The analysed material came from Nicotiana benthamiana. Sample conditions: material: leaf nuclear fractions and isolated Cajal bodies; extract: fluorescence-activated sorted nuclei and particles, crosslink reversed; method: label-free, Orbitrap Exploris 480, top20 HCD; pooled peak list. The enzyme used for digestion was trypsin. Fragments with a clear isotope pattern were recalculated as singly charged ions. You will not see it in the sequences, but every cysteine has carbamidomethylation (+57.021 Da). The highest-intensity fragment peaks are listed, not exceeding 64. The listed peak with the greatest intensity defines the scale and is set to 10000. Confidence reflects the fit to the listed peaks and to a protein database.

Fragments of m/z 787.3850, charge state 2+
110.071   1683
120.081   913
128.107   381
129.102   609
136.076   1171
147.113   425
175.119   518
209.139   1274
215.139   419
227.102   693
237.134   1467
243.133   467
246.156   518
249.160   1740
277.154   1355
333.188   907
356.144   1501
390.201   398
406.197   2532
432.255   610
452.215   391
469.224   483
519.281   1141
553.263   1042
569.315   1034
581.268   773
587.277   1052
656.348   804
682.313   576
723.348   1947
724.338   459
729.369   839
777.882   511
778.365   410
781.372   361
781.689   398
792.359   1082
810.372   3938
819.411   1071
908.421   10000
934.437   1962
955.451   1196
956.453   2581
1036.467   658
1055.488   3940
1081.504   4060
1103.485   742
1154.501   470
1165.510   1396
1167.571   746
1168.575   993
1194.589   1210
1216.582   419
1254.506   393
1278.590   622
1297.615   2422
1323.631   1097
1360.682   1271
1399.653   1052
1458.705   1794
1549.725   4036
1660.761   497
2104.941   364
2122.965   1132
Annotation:
- 110.071: imm. H
- 120.081: imm. F
- 136.076: imm. Y
- 175.119: y1
- 246.156: y2
- 249.160: a2
- 277.154: b2
- 390.201: internal ELF
- 406.197: b3
- 519.281: b4
- 587.277: y5
- 724.338: y6
- 908.421: y8
- 1055.488: y9
- 1168.575: y10
- 1297.615: y11
- 1399.653: b12
Proposed peptide: YIELFPSHPDEAR, 0.99
Modifications: none
Precursor error: -1.1 ppm
Bonds covered: 8 of 12
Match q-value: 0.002
Precursor neutral mass: 1572.755 Da
Residues whose order the peaks leave open: Y1-I2, P6-S7, P9-E11